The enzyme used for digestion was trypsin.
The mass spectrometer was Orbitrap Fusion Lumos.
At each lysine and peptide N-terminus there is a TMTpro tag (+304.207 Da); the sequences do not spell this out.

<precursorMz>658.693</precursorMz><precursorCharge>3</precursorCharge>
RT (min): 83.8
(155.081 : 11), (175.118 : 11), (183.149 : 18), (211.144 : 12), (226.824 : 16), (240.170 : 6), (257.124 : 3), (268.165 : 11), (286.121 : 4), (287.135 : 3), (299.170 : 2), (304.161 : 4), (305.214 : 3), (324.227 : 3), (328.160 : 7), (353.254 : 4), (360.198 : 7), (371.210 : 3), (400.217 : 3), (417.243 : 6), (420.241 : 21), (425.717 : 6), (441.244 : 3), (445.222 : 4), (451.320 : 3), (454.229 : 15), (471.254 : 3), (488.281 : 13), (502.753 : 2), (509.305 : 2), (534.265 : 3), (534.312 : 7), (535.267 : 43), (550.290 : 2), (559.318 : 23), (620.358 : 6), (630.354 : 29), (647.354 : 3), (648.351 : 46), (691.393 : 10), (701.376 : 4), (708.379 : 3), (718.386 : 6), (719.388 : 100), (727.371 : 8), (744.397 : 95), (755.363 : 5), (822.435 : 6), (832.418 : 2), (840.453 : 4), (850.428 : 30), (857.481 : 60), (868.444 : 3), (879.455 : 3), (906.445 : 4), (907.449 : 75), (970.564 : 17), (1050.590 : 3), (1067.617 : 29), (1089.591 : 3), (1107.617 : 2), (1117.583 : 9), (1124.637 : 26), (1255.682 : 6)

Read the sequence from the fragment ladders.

The precursor at m/z 658.693 with charge 3+ has a neutral mass of 1973.057 Da.

The y series goes from the C-terminus, and its starting value is water plus a proton (19.018):
y1 175.118: +156.100 = R
y2 304.161: +129.043 = E
y3 417.243: +113.082 = L/I
y4 488.281: +71.038 = A
y5 559.318: +71.037 = A
y6 630.354: +71.036 = A
y7 744.397: +114.043 = N
y8 857.481: +113.084 = L/I
y9 970.564: +113.083 = L/I
y10 1067.617: +97.053 = P
y11 1124.637: +57.020 = G
y12 1255.682: +131.045 = M
The gap from the last y ion to the whole peptide (MH+) is 718.38, which corresponds to an open gap

b series from the N-terminal end, starting value H+ (1.007):
b1 420.241: +419.234 = D with the terminal +304.21
b2 535.267: +115.026 = D
b3 648.351: +113.084 = L/I
b4 719.388: +71.037 = A
b5 850.428: +131.040 = M
b6 907.449: +57.021 = G
b8 1117.583: +210.134 = a gap (could be L/I + P, in either order)

Record: peptide DDIAMGPLINAAALER, matched; mass 1973.058 Da, calculated. Telling L from I takes more than these masses.

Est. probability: 0.99
Assignments: 719.388 (b4), 744.397 (y7), 907.449 (b6), 857.481 (y8), 648.351 (b3), 535.267 (b2), 850.428 (b5), 630.354 (y6), 1067.617 (y10), 1124.637 (y11), 559.318 (y5), 420.241 (b1), 183.149 (internal-PL-CO), 970.564 (y9), 488.281 (y4), 211.144 (internal-PL), 175.118 (y1), 268.165 (internal-GPL), 155.081 (internal-GP), 691.393 (a4), 1117.583 (b8), 727.371 (y7-NH3), 328.160 (internal-NAAA), 534.312 (y10++), 1255.682 (y12), 822.435 (a5), 620.358 (a3), 417.243 (y3), 840.453 (y8-NH3), 304.161 (y2), 701.376 (b4-H2O), 286.121 (internal-MGP), 287.135 (y2-NH3), 400.217 (y3-NH3), 471.254 (y4-NH3), 257.124 (internal-NAA), 1089.591 (a8), 1050.590 (y10-NH3), 324.227 (internal-PLI), 305.214 (cleaved tag), 879.455 (a6), 1107.617 (y11-NH3), 832.418 (b5-H2O), 299.170 (internal-INA), 509.305 (internal-PLINA)